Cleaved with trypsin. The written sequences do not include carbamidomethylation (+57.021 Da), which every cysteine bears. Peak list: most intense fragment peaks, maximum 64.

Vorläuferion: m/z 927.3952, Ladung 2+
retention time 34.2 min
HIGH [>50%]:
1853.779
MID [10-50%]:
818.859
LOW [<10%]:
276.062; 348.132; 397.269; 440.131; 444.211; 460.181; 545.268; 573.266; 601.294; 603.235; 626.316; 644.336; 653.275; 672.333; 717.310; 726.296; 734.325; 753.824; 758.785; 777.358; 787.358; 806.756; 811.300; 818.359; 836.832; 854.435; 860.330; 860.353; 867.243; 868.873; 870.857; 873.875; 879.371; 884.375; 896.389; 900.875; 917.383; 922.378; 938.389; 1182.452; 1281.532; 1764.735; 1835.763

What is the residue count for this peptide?
It has 16 residues.

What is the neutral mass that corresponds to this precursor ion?
1852.776 Da, where the mass equals 2 times (m/z − 1.00728).

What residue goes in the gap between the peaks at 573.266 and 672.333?
The observed gap, 99.067, agrees with the residue mass of valine (V), 99.068.

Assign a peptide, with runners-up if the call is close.
IACDLVDEGM[Oxidation]RTEEEA
Conf.: 0.99

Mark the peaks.
1853.78: precursor; 938.39: y8; 672.33: b6; 1764.74: b15; 573.27: b5; 460.18: b4; 1182.45: y10; 734.33: y6; 787.36: b7; 870.86: y15(2+); 545.27: a5; 348.13: y3; 644.34: a6; 753.82: b13(2+); 818.36: b14(2+); 873.88: b15-H2O(2+); 717.31: y6-NH3; 1281.53: y11

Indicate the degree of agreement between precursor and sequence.
The calculated m/z equals 927.3982; accordingly, the error equals -3.3 ppm.

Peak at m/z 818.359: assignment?
m/z 818.359 represents b14(2+), namely the first 14 residues (IACDLVDEGMRTEE), charge 2+.